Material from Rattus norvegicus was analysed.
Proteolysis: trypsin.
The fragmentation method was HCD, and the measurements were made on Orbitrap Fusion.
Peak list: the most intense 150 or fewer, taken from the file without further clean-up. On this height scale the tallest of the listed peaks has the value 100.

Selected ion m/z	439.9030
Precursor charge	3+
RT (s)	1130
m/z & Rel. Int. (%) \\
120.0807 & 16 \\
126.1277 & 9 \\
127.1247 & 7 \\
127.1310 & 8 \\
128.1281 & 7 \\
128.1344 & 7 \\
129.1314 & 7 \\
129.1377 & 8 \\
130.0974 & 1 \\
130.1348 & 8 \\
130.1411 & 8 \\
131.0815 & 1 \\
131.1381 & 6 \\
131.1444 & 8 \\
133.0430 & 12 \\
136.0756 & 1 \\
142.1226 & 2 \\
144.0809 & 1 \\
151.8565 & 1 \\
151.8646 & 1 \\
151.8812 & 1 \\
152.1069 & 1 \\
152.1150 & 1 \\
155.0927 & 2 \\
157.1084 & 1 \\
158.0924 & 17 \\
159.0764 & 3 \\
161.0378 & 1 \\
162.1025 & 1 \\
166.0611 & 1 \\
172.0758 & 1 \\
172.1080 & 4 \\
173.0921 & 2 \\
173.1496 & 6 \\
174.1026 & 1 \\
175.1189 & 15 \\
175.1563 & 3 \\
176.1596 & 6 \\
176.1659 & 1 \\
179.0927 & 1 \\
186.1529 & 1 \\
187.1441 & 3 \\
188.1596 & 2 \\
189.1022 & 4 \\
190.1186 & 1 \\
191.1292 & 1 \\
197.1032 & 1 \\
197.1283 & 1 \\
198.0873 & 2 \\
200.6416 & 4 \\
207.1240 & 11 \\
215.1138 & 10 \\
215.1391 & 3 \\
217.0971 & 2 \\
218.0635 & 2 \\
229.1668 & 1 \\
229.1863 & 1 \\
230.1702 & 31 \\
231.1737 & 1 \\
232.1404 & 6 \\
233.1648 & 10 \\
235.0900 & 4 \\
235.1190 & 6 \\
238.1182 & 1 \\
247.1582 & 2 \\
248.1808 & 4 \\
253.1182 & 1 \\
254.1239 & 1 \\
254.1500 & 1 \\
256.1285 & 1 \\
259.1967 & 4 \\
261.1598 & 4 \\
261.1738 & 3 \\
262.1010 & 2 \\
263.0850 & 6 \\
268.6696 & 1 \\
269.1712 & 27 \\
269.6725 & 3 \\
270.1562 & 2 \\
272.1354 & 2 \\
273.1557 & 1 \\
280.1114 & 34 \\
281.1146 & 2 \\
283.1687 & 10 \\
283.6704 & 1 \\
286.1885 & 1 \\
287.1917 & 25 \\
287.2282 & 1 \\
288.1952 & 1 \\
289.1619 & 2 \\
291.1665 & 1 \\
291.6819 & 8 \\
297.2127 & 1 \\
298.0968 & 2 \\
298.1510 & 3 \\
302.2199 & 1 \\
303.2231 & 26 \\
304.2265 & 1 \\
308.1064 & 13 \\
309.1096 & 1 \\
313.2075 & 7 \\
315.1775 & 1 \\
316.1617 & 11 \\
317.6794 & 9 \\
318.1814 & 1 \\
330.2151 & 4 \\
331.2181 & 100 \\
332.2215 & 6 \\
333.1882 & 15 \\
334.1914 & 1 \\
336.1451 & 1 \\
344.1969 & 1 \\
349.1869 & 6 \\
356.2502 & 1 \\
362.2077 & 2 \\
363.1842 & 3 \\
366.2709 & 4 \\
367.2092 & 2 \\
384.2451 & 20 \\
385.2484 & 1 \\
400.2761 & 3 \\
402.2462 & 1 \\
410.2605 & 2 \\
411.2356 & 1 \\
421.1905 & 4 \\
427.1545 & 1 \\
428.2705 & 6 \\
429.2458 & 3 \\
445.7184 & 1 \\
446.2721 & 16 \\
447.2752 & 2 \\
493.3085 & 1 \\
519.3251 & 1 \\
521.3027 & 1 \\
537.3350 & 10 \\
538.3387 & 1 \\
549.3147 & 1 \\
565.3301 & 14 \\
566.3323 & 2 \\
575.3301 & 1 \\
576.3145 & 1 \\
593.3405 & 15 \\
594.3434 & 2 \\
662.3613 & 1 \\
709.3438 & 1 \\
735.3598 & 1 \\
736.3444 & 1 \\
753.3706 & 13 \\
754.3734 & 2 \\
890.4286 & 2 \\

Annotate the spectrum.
[(175.1189, "y1 +R"), (232.1404, "y2 +G"), (333.1882, "y3 +T"), (446.2721, "y4 +L"), (593.3405, "y5 +F"), (753.3706, "y6 +C[Carbamidomethyl]"), (890.4286, "y7 +H"), (445.7184, "y7(2+)"), (331.2181, "b1 +[TMT6plex]-T"), (428.2705, "b2 +P"), (565.3301, "b3 +H"), (283.1687, "b3(2+)"), (363.1842, "b4(2+) +C[Carbamidomethyl]"), (157.1084, "y1-H2O"), (158.0924, "y1-NH3"), (215.1138, "y2-NH3"), (315.1775, "y3-H2O"), (316.1617, "y3-NH3"), (429.2458, "y4-NH3"), (575.3301, "y5-H2O"), (576.3145, "y5-NH3"), (735.3598, "y6-H2O"), (736.3444, "y6-NH3"), (410.2605, "b2-H2O"), (303.2231, "a1"), (400.2761, "a2"), (537.3350, "a3"), (131.0815, "int(TG-CO)"), (159.0764, "int(TG)"), (187.1441, "int(LT-CO)"), (197.1283, "int(LT-H2O)"), (207.1240, "int(PH-CO)"), (215.1391, "int(LT)"), (233.1648, "int(FL-CO)"), (235.1190, "int(PH)"), (261.1598, "int(FL)"), (280.1114, "int(C[Carbamidomethyl]F-CO)"), (298.0968, "int(HC[Carbamidomethyl])"), (308.1064, "int(C[Carbamidomethyl]F)"), (344.1969, "int(FLT-H2O)"), (362.2077, "int(FLT)"), (421.1905, "int(C[Carbamidomethyl]FL)"), (120.0807, "imm(F)"), (133.0430, "imm(C(cam))"), (230.1702, "whole tag"), (126.1277, "reporter ion"), (127.1247, "reporter ion"), (127.1310, "reporter ion"), (128.1281, "reporter ion"), (128.1344, "reporter ion"), (129.1314, "reporter ion"), (129.1377, "reporter ion"), (130.1348, "reporter ion"), (130.1411, "reporter ion"), (131.1381, "reporter ion"), (131.1444, "reporter ion"), (231.1737, "whole tag 13C"), (281.1146, "int(C[Carbamidomethyl]F-CO) 13C"), (283.6704, "b3(2+) 13C"), (304.2265, "a1 13C"), (309.1096, "int(C[Carbamidomethyl]F) 13C"), (332.2215, "b1 13C"), (334.1914, "y3 13C"), (447.2752, "y4 13C"), (538.3387, "a3 13C"), (566.3323, "b3 13C"), (594.3434, "y5 13C"), (754.3734, "y6 13C")]

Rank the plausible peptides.
[TMT6plex]-TPHC[Carbamidomethyl]FLTGR 0.99

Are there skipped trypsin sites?
None were missed.

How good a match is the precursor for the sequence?
That is an error of +0.7 ppm, since the calculated m/z is 439.9027.

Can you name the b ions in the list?
b1, b2, b3 and b4.

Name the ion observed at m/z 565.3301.
m/z 565.3301 is b3: the first 3 residues (TPH), charge 1+.